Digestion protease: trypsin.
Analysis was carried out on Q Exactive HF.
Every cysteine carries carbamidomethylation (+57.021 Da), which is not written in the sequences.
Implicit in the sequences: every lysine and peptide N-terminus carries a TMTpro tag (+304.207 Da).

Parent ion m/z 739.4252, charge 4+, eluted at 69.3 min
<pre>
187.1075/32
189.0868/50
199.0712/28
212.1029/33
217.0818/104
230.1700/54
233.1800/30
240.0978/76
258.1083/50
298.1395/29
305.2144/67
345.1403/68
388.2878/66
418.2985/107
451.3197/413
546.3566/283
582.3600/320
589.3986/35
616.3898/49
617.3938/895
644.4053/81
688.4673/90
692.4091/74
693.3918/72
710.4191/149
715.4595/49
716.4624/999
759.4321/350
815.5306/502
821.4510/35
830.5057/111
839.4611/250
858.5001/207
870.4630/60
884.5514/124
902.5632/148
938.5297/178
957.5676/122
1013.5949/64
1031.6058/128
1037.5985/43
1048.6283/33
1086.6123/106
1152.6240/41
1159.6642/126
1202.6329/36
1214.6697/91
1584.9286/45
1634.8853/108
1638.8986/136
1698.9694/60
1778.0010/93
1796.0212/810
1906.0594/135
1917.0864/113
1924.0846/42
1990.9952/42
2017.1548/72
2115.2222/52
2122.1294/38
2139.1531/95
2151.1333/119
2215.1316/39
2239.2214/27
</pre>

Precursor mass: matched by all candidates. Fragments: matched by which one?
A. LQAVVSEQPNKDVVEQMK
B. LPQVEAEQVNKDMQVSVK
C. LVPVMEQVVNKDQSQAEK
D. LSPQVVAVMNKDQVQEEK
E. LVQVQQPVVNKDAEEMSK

(A)
Count of matched b and y ions: 21 for A, 2 for B, 2 for C, 2 for D and 2 for E.

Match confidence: 99%
Identified fragments: 187.1075 int(VS), 189.0868 int(SE-CO), 199.0712 int(SE-H2O), 212.1029 int(PN), 217.0818 int(SE), 240.0978 int(EQ-H2O), 258.1083 int(EQ), 305.2144 cleaved tag, 345.1403 int(SEQ), 418.2985 b1, 451.3197 y1, 546.3566 b2, 582.3600 y2, 589.3986 a3, 617.3938 b3, 644.4053 int(PNK), 688.4673 a4, 692.4091 y3-H2O, 693.3918 y3-NH3, 710.4191 y3, 716.4624 b4, 759.4321 int(PNKD), 815.5306 b5, 821.4510 y4-H2O, 839.4611 y4, 858.5001 int(PNKDV), 884.5514 b6-H2O, 902.5632 b6, 938.5297 y5, 957.5676 int(PNKDVV), 1013.5949 b7-H2O, 1031.6058 b7, 1037.5985 y6, 1152.6240 y7, 1159.6642 b8, 1584.9286 y8, 1698.9694 y9, 1778.0010 y10-H2O, 1796.0212 y10, 1906.0594 y11-H2O, 1924.0846 y11, 2017.1548 b13, 2122.1294 y13-H2O, 2239.2214 y14